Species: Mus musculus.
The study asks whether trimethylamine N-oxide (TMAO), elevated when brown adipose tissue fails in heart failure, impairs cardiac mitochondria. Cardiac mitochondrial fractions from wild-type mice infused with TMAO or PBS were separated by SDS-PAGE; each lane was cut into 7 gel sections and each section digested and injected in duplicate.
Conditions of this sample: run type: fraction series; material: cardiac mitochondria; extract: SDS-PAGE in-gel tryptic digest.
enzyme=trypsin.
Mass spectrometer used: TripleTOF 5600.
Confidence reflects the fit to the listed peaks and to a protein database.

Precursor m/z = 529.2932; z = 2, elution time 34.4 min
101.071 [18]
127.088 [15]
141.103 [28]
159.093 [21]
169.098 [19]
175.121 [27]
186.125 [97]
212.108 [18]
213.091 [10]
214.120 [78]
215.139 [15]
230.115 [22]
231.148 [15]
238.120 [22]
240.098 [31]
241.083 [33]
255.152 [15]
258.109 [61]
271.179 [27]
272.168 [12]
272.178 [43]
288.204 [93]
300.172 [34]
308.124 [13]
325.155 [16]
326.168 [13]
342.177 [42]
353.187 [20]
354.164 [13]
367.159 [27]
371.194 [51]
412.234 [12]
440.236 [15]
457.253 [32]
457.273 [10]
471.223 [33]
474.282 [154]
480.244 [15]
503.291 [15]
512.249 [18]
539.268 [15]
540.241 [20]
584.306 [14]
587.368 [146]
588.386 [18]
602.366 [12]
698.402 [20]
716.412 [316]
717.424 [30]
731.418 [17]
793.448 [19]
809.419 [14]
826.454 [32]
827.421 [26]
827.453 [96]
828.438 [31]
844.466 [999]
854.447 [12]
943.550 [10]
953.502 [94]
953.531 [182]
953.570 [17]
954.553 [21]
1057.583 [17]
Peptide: NVQELWLR (99%)
Modifications: none; Molecular formula: C48H76N14O13; Precursor error: +0.2 ppm; Intensity explained: 74%; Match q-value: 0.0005; Taxon: Mus musculus; Precursor neutral mass: 1056.572 Da
Interpreted peaks: y(6)+ (844.47); y(5)+ (716.41); y(3)+ (474.28); y(4)+ (587.37); a(2)+ (186.13); y(6)-NH3+ (827.45); y(2)+ (288.20); b(2)+ (214.12); internal QE (258.11); internal QEL (371.19); internal LW-CO (272.18); b(3)+ (342.18); internal LW (300.17); b(4)+ (471.22); y(3)-NH3+ (457.25); y(6)-H2O+ (826.45); internal QE-H2O (240.10); y(1)+ (175.12); y(2)-NH3+ (271.18); internal QE-CO (230.12); W immonium (159.09); y(5)-H2O+ (698.40); Q immonium (101.07); prec+ (1057.58); b(3)-NH3+ (325.16); b(5)+ (584.31); y(7)+ (943.55)